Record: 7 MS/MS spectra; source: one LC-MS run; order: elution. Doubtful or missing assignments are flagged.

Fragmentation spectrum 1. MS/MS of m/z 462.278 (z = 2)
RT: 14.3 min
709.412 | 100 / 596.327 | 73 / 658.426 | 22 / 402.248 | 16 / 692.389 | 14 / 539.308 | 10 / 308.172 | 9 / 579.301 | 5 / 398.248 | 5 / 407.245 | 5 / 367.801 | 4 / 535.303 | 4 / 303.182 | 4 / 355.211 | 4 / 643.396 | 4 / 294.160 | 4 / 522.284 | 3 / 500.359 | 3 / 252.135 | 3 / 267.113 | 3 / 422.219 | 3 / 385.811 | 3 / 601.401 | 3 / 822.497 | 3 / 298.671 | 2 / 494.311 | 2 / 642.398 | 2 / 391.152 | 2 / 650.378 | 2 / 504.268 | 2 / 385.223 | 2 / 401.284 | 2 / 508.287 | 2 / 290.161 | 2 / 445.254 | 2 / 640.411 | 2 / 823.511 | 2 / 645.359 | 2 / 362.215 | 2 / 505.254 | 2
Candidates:
* TILGHVQR (confidence 0.99)
Cleavages seen: 6 of 7
Protein's organism: Homo sapiens
Neutral mass: 922.541 Da
Peptide ends: one end was not made by the enzyme
Fragment annotation: 294.16 -> internal GHV; 298.67 -> y(5)++; 303.18 -> y(2); 308.17 -> internal LGH; 355.21 -> y(6)++; 385.22 -> y(3)-NH3; 402.25 -> y(3); 407.25 -> internal LGHV; 422.22 -> internal GHVQ; 522.28 -> y(4)-NH3; 539.31 -> y(4); 579.30 -> y(5)-NH3; 596.33 -> y(5); 692.39 -> y(6)-NH3; 709.41 -> y(6); 822.50 -> y(7)

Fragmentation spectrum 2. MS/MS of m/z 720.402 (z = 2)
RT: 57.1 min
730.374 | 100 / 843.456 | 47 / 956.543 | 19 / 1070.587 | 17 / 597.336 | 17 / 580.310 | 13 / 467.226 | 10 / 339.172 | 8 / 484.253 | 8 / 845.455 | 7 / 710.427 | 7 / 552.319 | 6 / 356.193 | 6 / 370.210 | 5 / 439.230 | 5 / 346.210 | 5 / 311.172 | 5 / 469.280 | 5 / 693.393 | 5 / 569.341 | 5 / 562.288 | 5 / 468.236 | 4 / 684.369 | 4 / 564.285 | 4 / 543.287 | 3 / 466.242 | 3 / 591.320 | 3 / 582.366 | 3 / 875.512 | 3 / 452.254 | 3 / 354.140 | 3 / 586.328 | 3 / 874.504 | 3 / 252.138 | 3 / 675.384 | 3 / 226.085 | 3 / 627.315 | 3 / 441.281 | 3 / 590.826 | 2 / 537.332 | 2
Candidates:
* GALQNIIPAS(fo)TGAAK (confidence 0.30)
* GALQNIIPAST(fo)GAAK (confidence 0.10)
Localization is not certain.
Neutral mass: 1438.789 Da
Fragment annotation, taking the likeliest candidate: 346.21 -> y(4); 356.19 -> internal LQN; 370.21 -> b(4); 466.24 -> b(5)-H2O; 467.23 -> b(5)-NH3; 469.28 -> internal LQNI; 484.25 -> b(5); 562.29 -> y(6); 569.34 -> a(6); 580.31 -> b(6)-NH3; 590.83 -> y(12)-H2O++; 591.32 -> y(12)-NH3++; 597.34 -> b(6); 693.39 -> b(7)-NH3; 710.43 -> b(7); 730.37 -> y(8); 843.46 -> y(9); 956.54 -> y(10); 1070.59 -> y(11)

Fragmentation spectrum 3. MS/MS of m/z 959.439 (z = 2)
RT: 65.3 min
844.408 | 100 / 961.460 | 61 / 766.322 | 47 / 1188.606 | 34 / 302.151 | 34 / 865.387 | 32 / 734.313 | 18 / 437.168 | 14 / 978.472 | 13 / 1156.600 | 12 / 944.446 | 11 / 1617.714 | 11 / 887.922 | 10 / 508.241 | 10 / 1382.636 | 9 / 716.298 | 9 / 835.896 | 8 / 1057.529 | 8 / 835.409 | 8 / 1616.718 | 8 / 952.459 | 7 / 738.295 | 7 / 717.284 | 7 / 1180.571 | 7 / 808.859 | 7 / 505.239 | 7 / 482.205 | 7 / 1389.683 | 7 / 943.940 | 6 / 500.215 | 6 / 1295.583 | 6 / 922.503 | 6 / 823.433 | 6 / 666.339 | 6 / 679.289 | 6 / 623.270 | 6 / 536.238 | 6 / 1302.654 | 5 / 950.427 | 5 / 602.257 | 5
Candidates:
* ASYDVSDSGQLEHVQPW (confidence 0.90)
Cleavages seen: 6 of 16
Protein's organism: Homo sapiens
Neutral mass: 1916.863 Da
Peptide ends: one end was not made by the enzyme
Fragment annotation: 302.15 -> y(2); 437.17 -> b(4); 508.24 -> a(5); 536.24 -> b(5); 623.27 -> b(6); 666.34 -> y(5); 738.30 -> b(7); 808.86 -> b(15)++; 950.43 -> precursor-H2O++; 1180.57 -> y(10); 1295.58 -> y(11); 1382.64 -> y(12); 1616.72 -> b(15); 1617.71 -> b(15) isotope

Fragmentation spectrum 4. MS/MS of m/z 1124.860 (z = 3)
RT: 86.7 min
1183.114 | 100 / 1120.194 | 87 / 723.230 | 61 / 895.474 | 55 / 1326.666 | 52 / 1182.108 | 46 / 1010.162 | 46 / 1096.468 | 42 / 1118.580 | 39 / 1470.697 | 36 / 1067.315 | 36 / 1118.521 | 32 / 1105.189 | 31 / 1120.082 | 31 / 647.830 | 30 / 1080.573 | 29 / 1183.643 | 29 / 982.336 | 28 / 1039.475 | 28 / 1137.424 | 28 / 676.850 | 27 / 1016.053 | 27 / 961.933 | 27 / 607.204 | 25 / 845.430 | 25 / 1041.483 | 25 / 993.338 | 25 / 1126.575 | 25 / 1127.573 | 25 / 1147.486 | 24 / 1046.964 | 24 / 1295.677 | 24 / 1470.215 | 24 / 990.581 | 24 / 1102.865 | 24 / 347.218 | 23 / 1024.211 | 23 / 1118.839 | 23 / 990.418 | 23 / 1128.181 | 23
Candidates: unassigned
Neutral mass: 3371.558 Da

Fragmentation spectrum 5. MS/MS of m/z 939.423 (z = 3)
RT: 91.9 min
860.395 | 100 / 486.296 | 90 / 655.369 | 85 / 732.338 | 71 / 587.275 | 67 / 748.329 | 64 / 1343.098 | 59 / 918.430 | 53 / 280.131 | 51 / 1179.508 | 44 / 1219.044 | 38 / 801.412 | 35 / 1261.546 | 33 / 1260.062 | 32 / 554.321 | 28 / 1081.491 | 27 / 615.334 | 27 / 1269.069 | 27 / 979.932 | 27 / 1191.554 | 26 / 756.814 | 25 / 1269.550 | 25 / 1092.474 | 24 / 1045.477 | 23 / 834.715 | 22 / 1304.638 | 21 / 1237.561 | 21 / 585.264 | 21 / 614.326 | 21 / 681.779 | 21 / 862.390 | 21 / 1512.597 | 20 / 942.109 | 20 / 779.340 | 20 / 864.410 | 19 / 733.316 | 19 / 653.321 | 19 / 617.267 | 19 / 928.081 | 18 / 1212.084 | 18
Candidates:
* C(pam)PEALFQPSFLGM(ox)ESC(pam)GIHETTFN (confidence 0.90)
Cleavages seen: 10 of 23
Neutral mass: 2815.247 Da
Peptide ends: one end was not made by the enzyme
Fragment annotation: 280.13 -> y(2); 585.26 -> b(5); 732.34 -> b(6); 748.33 -> y(6); 756.81 -> y(13)++; 860.40 -> b(7); 918.43 -> y(8); 1092.47 -> y(9); 1179.51 -> y(10); 1191.55 -> b(10); 1260.06 -> b(22)-H2O++; 1269.07 -> b(22)++; 1304.64 -> b(11); 1512.60 -> y(13)

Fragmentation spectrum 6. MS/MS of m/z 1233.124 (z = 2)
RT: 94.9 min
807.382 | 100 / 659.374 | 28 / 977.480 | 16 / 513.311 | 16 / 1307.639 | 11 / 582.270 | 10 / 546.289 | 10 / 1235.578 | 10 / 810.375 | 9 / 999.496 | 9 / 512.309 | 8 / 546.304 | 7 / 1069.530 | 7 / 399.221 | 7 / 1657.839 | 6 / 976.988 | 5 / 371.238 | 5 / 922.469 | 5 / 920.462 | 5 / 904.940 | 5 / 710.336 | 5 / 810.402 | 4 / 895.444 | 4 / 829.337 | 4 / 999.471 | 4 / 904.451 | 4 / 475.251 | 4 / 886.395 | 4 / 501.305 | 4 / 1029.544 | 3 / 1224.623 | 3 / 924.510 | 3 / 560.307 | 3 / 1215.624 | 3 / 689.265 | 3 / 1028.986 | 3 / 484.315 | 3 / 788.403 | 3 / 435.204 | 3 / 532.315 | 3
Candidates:
* VLDALFPC(pam)VQGGTTAIPGAFGC(pam)GK via the M+1 peak (confidence 0.75)
* VLDALFPC(pam)VQ(deam)GGTTAIPGAFGC(pam)GK (confidence 0.15)
The 1 Da shift has two readings: isotope or deamidation.
Protein's organism: Homo sapiens
Neutral mass: 2464.233 Da (M+1 peak)
Fragment annotation, taking the likeliest candidate: 399.22 -> b(4); 435.20 -> y(4); 484.32 -> a(5); 512.31 -> b(5); 513.31 -> b(5) isotope; 582.27 -> y(5); 659.37 -> b(6); 710.34 -> y(7); 807.38 -> y(8); 920.46 -> y(9); 976.99 -> y(19)++; 1029.54 -> b(9); 1307.64 -> y(14); 1657.84 -> b(16)

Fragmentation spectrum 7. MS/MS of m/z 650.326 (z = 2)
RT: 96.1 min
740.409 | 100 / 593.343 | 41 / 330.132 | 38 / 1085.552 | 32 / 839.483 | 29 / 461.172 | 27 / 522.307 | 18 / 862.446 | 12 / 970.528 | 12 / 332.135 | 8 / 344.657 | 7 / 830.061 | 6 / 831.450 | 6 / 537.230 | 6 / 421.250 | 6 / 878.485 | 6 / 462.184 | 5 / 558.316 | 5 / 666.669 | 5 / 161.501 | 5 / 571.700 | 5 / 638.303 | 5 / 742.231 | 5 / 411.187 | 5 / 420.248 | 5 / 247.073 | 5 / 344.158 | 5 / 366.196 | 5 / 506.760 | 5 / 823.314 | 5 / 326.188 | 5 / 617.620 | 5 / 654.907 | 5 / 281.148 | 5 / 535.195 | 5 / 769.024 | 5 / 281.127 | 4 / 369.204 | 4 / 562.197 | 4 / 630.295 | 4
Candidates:
* DVDMVFASFIR (confidence 0.99)
Cleavages seen: 6 of 10
Protein's organism: Homo sapiens
Neutral mass: 1298.637 Da
Peptide ends: one end was not made by the enzyme
Fragment annotation: 330.13 -> b(3); 420.25 -> y(7)++; 461.17 -> b(4); 522.31 -> y(4); 593.34 -> y(5); 740.41 -> y(6); 839.48 -> y(7); 970.53 -> y(8); 1085.55 -> y(9)

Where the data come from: The material is from Homo sapiens. Conditions of this sample: material: cerebral cortex; clinical group: Alzheimer disease; extract: sarkosyl-insoluble fraction. Cleaved with trypsin. The peptides were measured on timsTOF Pro.